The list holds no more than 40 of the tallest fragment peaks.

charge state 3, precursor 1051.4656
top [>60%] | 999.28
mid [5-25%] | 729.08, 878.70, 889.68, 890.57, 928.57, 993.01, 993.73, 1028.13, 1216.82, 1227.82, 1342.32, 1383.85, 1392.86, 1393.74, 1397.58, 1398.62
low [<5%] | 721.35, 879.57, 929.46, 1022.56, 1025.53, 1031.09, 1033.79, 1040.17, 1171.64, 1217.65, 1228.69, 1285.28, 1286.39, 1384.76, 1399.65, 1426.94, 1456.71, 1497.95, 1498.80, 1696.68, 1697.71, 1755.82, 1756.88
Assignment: ASPITNDGEDEFVPSDGLDKDEYTFSPGK and a sodium ion in place of a proton (+21.982 Da), position not fixed by the fragments (uncertain)
Peaks accounted for: 729.08 y13²⁺, 878.70 y16²⁺, 928.57 y8, 929.46 y8+i, 1022.56 b10, 1025.53 y9-H2O, 1171.64 y10, 1227.82 y22²⁺, 1285.28 y23²⁺, 1342.32 y24²⁺, 1392.86 y25²⁺, 1397.58 b13, 1398.62 b13+i, 1426.94 b26²⁺, 1456.71 y13, 1497.95 y27²⁺, 1696.68 b16, 1697.71 b16+i, 1755.82 y16, 1756.88 y16+i

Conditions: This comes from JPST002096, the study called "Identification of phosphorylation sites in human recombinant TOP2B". The biological source of the sample is Homo sapiens. The sample: strain: HEK293 (protein source); material: recombinant deubiquitinated TOP2B protein, gel band; method: nano C18 LC-MS/MS, LTQ-Orbitrap Velos Pro, CID top-10. Peptides were produced with trypsin as the protease. Fragment ions were generated by CID. Fragment masses are of low resolution, good to about 0.5 m/z.